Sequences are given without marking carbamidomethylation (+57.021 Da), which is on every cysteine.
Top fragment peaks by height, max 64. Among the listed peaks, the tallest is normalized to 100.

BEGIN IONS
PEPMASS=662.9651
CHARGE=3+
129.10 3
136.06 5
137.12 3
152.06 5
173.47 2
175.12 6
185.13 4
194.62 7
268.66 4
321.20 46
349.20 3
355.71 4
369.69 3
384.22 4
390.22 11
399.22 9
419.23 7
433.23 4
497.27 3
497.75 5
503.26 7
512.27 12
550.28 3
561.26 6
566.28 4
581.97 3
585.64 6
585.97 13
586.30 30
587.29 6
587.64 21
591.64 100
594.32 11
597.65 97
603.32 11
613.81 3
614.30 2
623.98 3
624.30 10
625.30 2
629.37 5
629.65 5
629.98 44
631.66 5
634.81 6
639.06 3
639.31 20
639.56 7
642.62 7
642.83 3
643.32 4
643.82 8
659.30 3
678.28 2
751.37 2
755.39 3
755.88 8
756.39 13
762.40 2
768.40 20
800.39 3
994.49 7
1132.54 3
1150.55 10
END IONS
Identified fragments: no ion series assigned
Interpretation: unassigned
Neutral mass: 1985.873 Da

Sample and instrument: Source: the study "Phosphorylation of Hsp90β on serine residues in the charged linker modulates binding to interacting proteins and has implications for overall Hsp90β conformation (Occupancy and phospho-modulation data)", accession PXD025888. The analysed material came from Homo sapiens. Which instrument? Orbitrap Fusion.